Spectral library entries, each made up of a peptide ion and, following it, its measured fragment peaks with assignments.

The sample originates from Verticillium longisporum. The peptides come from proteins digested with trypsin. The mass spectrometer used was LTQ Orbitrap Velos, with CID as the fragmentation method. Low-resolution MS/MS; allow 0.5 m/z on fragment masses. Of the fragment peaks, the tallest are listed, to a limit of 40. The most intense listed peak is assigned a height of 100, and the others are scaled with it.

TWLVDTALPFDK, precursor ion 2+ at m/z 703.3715
287.97 22 b2
401.27 16 b3
500.27 11 b4
504.49 6
506.39 100 y4
573.87 7
588.47 6
615.38 8 b5
619.22 30 y5
652.60 6
658.87 5
660.61 6
668.38 5
675.70 8
679.90 5
684.61 17
685.54 31
686.36 17
687.49 14
688.44 6
690.51 16 y6
691.61 14
693.75 8
694.37 6 precursor-H2O 2+
751.36 7
769.36 11 b7-H2O
787.19 17 b7
791.43 13 y7
808.09 7
808.75 11
865.23 9
865.97 5
881.75 8
882.41 26 b8-H2O
899.81 8
900.42 44 b8
906.46 40 y8
912.97 5
1005.53 29 y9
1118.48 46 y10
Posterior probability: 0.99

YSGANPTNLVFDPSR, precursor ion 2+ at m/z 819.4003
275.29 15
334.39 20
359.22 38 y3
428.57 19
474.52 21 y4 or y8 2+
493.39 23 b5
526.83 16
586.72 19
621.40 12 y5
625.15 15
660.50 20
684.30 12
704.76 17
706.47 12
717.06 13
720.39 13 y6
737.08 15
746.09 27
761.72 22
771.31 13
774.41 21
789.52 39
790.62 33
792.62 29
801.14 61
802.17 71
808.30 13
835.85 15
860.25 18
898.65 12
927.18 13
930.24 21
1018.26 13
1048.65 14 y9
1057.49 13
1090.13 14
1108.34 28
1145.66 100 y10
1259.81 33 y11
1279.69 26 b12
Posterior probability: 0.99